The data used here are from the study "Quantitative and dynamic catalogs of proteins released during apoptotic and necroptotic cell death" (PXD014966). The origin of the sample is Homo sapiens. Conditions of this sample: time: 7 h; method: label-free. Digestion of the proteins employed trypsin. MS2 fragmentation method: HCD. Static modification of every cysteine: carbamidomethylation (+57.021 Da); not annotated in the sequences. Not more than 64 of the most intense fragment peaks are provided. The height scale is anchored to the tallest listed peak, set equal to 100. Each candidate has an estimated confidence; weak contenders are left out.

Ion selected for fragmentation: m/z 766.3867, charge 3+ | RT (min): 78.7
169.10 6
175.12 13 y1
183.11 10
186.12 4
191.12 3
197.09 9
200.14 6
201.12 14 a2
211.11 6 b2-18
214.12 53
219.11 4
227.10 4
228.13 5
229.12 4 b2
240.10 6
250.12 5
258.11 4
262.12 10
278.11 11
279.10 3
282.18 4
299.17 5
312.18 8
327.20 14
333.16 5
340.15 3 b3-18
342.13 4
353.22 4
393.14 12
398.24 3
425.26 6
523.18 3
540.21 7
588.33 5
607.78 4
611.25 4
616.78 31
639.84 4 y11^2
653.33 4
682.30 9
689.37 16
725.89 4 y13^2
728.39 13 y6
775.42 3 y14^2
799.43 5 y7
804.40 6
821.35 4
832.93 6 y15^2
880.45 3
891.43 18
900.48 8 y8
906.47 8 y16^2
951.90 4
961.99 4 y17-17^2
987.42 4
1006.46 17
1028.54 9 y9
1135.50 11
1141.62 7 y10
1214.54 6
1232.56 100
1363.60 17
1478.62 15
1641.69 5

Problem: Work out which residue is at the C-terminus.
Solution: Arginine, symbol R.

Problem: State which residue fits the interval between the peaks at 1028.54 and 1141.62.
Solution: Gap: 113.08 | Match: leucine or isoleucine (L/I) | Residue mass: 113.08

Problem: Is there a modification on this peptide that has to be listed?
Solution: No.

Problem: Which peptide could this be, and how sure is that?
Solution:
  EVEQFDVATHLQTAPELVDR [99%]

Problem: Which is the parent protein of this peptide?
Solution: Probable U3 small nucleolar RNA-associated protein 11 (UTP11, Q9Y3A2), residues 145 to 164.

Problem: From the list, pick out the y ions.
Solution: y1, y6, y7, y8, y9, y10, y11, y13, y14, y15 and y16.